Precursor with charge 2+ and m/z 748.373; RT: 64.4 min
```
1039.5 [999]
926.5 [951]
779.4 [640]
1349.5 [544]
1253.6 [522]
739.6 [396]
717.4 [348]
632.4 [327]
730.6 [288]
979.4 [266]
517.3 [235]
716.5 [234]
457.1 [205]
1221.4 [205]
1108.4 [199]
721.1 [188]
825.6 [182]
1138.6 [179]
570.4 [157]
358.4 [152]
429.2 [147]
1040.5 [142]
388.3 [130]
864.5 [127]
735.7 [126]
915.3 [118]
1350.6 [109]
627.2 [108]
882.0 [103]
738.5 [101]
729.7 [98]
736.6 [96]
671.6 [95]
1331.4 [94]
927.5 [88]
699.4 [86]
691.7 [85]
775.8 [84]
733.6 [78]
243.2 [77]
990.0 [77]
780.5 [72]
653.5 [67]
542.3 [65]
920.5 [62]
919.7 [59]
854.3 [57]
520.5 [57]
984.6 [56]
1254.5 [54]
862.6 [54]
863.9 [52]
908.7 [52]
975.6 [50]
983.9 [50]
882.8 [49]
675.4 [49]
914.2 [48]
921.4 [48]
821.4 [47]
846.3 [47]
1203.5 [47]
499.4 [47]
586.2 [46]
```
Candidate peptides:
1. IEDVLM(ox)FDELQK | very strong, 99%
Modifications: oxidation on M6
Calculated monoisotopic mass: 1494.7276 Da
Bonds covered: 11 of 11
Observed mass: 1494.731 Da
Stretches of unproven order: none
Ion assignments:
```
1039.5 [999] y8+
926.5 [951] y7+
779.4 [640] y6+
1349.5 [544] b11+
1253.6 [522] y10+
739.6 [396] precursor-H2O++
717.4 [348] b6+
632.4 [327] y5+
730.6 [288] none
979.4 [266] b8+
517.3 [235] y4+
716.5 [234] none
457.1 [205] b4+
1221.4 [205] b10+
1108.4 [199] b9+
721.1 [188] none
825.6 [182] none
1138.6 [179] y9+
570.4 [157] b5+
358.4 [152] b3+
429.2 [147] a4+
1040.5 [142] y8+ isotope
388.3 [130] y3+
864.5 [127] b7+
735.7 [126] none
915.3 [118] none
1350.6 [109] b11+ isotope
627.2 [108] y10++
882.0 [103] none
738.5 [101] none
729.7 [98] none
736.6 [96] none
671.6 [95] none
1331.4 [94] none
927.5 [88] y7+ isotope
699.4 [86] b6-H2O+
691.7 [85] y11++
775.8 [84] none
733.6 [78] none
243.2 [77] b2+
990.0 [77] none
780.5 [72] y6+ isotope
653.5 [67] none
542.3 [65] a5+
920.5 [62] none
919.7 [59] none
854.3 [57] none
520.5 [57] y8++
984.6 [56] none
1254.5 [54] y10+ isotope
862.6 [54] none
863.9 [52] none
908.7 [52] none
975.6 [50] none
983.9 [50] none
882.8 [49] none
675.4 [49] none
914.2 [48] none
921.4 [48] none
821.4 [47] none
846.3 [47] b7-H2O+
1203.5 [47] b10-H2O+
499.4 [47] y4-H2O+
586.2 [46] none
```

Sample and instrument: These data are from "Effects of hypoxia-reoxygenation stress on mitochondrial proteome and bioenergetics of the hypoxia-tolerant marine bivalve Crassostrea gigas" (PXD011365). Origin (species): Magallana gigas. Sample details: material: gill mitochondria. The peptides result from digestion with trypsin. Which fragmentation method? CID. Fragment tolerance: 0.5 m/z.